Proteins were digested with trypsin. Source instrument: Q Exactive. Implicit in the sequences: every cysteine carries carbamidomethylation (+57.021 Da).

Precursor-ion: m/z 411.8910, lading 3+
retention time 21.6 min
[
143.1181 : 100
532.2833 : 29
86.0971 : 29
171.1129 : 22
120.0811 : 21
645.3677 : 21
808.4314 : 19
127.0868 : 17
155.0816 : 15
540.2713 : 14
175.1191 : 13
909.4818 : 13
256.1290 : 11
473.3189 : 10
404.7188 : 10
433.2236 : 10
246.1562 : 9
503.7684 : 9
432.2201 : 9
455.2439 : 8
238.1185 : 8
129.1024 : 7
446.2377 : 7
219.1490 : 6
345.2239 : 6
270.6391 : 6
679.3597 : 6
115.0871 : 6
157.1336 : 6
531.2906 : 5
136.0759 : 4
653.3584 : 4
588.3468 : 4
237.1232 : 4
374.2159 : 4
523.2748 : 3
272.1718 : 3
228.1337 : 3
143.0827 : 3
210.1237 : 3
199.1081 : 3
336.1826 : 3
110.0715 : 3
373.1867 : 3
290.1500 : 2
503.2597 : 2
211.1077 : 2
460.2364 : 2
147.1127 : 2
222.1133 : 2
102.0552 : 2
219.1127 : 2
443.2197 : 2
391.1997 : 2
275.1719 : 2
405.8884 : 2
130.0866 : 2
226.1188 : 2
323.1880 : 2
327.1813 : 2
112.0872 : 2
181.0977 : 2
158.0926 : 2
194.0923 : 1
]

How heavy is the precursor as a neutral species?
That works out to 1232.651 Da: (m/z − 1.00728) × 3.

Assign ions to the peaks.
175.1191 -> y1, 246.1562 -> y2, 345.2239 -> y3, 473.3189 -> y4, 588.3468 -> y5, 645.3677 -> y6, 323.1880 -> y6++, 808.4314 -> y7, 404.7188 -> y7++, 909.4818 -> y8, 455.2439 -> y8++, 503.7684 -> y9++, 336.1826 -> y9+++, 532.2833 -> y10++, 171.1129 -> b2, 228.1337 -> b3, 158.0926 -> y1-NH3, 446.2377 -> y8-H2O++, 523.2748 -> y10-H2O++, 210.1237 -> b3-H2O, 143.1181 -> a2, 405.8884 -> prec-H2O+++, 127.0868 -> int. GP-CO, 155.0816 -> int. GP, 181.0977 -> int. PT-H2O, 199.1081 -> int. PT, 238.1185 -> int. GPT-H2O, 256.1290 -> int. GPT, 86.0971 -> immonium L/I, 112.0872 -> immonium R-NH3, 136.0759 -> immonium Y

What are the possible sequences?
GIGPTYGDKVAR, 0.99